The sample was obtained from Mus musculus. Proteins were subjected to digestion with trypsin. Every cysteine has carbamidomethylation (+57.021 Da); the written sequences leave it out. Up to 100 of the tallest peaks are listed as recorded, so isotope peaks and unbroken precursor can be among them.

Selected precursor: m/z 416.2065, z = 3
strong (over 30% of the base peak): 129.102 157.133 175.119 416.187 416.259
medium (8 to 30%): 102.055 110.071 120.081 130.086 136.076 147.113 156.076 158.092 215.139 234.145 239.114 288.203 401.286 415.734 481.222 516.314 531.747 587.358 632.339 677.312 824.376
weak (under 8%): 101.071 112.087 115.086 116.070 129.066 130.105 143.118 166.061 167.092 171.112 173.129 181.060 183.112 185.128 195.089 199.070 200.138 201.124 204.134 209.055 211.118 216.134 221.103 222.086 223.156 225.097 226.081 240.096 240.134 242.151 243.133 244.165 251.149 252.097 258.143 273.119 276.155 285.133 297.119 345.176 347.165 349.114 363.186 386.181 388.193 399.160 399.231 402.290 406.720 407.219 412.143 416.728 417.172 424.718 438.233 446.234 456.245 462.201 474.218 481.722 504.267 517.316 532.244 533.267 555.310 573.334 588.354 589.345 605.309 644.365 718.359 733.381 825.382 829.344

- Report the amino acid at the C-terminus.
  Lysine (K).

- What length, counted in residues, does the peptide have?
  It contains 11 residues.

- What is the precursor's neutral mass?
  The value is 1245.598 Da, the product of (m/z − 1.00728) and 3.

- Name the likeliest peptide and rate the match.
  ALTHFGEQESK (0.99)

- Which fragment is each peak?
  imm Q 101.07 | imm E 102.06 | imm H 110.07 | imm F 120.08 | y1-H2O 129.10 | y1-NH3 130.09 | y1-H2O isotope 130.11 | y1 147.11 | a2 157.13 | b2 185.13 | y2-H2O 216.13 | y2 234.15 | y3-H2O 345.18 | y3 363.19 | internal-THF 386.18 | internal-FGEQ 462.20 | y4-NH3 474.22 | y8(2+) 481.22 | y8(2+) isotope 481.72 | y9(2+) 531.75 | y9(2+) isotope 532.24 | y6 677.31 | y7 824.38 | y7 isotope 825.38

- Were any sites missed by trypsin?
  No missed sites.

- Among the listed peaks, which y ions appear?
  y1, y2, y3, y6, y7, y8 and y9.